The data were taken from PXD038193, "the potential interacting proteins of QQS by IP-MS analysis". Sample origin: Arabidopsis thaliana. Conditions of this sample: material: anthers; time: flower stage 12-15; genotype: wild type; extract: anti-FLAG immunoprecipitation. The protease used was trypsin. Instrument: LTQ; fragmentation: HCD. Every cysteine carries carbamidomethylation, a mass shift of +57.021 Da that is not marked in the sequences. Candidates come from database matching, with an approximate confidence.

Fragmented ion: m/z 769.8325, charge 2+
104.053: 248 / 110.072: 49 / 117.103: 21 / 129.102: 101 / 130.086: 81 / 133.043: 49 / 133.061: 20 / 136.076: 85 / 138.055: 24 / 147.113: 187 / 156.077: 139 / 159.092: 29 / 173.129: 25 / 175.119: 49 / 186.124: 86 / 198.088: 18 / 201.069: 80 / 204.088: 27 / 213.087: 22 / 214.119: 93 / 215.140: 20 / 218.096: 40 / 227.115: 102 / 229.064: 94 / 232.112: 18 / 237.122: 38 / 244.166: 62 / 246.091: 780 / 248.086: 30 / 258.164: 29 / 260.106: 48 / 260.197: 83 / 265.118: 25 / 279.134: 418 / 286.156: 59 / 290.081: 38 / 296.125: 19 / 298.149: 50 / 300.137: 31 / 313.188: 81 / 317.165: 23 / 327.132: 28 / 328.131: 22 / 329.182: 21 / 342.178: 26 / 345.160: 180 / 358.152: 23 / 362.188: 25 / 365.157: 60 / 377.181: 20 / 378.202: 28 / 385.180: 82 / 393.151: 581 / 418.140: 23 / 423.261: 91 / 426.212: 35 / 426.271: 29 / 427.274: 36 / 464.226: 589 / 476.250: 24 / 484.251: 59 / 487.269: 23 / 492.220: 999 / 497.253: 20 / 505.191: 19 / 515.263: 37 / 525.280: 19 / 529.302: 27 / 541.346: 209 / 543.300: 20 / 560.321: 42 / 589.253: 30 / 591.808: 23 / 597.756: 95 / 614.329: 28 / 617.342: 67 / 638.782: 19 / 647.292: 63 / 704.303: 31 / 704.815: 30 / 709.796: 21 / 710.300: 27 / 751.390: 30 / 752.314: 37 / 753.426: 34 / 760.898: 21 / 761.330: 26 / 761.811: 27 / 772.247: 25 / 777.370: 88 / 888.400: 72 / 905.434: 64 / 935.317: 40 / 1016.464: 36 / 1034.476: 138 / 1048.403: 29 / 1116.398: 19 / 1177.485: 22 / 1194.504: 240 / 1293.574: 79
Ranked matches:
* MNVCEQCGHYLK 0.99
From protein: Acetyl-coenzyme A carboxylase carboxyl transferase subunit beta, chloroplastic (accD, P56765) | Residues: 244-255
Explained peaks: 104.053 = immonium M | 110.072 = immonium H | 129.102 = y1-H2O | 130.086 = y1-NH3 | 133.043 = immonium C(cam) | 136.076 = immonium Y | 147.113 = y1 | 218.096 = a2 | 229.064 = b2-NH3 | 246.091 = b2 | 260.197 = y2 | 317.165 = a3 | 328.131 = b3-NH3 | 345.160 = b3 | 358.152 = int(GHY) | 418.140 = int(CEQ) | 423.261 = y3 | 505.191 = b4 | 560.321 = y4 | 597.756 = y9(2+) | 617.342 = y5 | 638.782 = y10-NH3(2+) | 647.292 = y10(2+) | 777.370 = y6 | 888.400 = y7-NH3 | 905.434 = y7 | 1016.464 = y8-H2O | 1034.476 = y8 | 1116.398 = b9 | 1177.485 = y9-NH3 | 1194.504 = y9 | 1293.574 = y10